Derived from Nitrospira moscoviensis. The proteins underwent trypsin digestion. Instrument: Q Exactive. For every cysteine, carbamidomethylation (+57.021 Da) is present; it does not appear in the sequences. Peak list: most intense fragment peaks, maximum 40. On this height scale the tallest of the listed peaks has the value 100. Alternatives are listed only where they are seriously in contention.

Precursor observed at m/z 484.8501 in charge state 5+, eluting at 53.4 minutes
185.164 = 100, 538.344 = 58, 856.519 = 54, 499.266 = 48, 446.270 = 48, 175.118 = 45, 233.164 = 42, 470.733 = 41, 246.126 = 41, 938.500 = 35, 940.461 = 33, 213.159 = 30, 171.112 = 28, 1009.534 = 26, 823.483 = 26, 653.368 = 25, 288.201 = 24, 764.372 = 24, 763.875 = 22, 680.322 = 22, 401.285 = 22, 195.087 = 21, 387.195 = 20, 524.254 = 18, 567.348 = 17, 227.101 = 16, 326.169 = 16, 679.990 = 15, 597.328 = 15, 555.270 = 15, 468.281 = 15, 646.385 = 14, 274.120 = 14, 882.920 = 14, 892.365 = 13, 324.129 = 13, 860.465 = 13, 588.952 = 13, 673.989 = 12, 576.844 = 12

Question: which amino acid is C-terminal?
Arginine (R)

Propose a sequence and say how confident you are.
LVAVCLTHGHADHADGLDHLLR 0.99

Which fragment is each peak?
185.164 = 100 a2, 538.344 = 58 y4, 856.519 = 54 ?, 499.266 = 48 ?, 446.270 = 48 ?, 175.118 = 45 y1, 233.164 = 42 ?, 470.733 = 41 ?, 246.126 = 41 internal CL-CO, 938.500 = 35 y8, 940.461 = 33 ?, 213.159 = 30 b2, 171.112 = 28 internal VA, 1009.534 = 26 y9, 823.483 = 26 ?, 653.368 = 25 y5, 288.201 = 24 y2, 764.372 = 24 y14++ iso1, 763.875 = 22 y14++, 680.322 = 22 y18+++ iso1, 401.285 = 22 y3, 195.087 = 21 internal HG, 387.195 = 20 ?, 524.254 = 18 ?, 567.348 = 17 ?, 227.101 = 16 ?, 326.169 = 16 ?, 679.990 = 15 y18+++, 597.328 = 15 ?, 555.270 = 15 y15+++, 468.281 = 15 ?, 646.385 = 14 ?, 274.120 = 14 internal CL, 882.920 = 14 y16++, 892.365 = 13 ?, 324.129 = 13 internal HAD, 860.465 = 13 ?, 588.952 = 13 y16+++, 673.989 = 12 b19+++, 576.844 = 12 ?
Likely also present: KLPEVAGAQGKPLSISALR/4 at m/z 484.54, with 446.270 -> y4; 468.281 -> b4; 567.348 -> b5; 646.385 -> y6; 856.519 -> y8